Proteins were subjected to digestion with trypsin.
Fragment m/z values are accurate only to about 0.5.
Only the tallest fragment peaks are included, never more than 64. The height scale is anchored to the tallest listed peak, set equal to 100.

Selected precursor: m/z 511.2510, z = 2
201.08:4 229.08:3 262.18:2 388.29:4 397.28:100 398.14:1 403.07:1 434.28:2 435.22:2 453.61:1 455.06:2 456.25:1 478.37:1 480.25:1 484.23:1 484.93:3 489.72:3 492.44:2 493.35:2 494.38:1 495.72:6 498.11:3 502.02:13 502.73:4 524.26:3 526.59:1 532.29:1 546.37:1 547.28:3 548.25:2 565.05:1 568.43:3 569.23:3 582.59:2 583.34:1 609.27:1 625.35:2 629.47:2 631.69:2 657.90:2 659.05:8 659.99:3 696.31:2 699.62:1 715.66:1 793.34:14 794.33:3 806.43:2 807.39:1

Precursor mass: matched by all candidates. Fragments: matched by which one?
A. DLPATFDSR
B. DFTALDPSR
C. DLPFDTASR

A, that is, DLPATFDSR. Count of matched b and y ions: 9 for A, 5 for B and 7 for C.

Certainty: 99%
Peak identities:
a2: 201.08
b2: 229.08
b4 or y7^2: 397.28
b5: 498.11
precursor-H2O^2: 502.02
y4: 524.26
y5: 625.35
y7: 793.34
y7+i: 794.33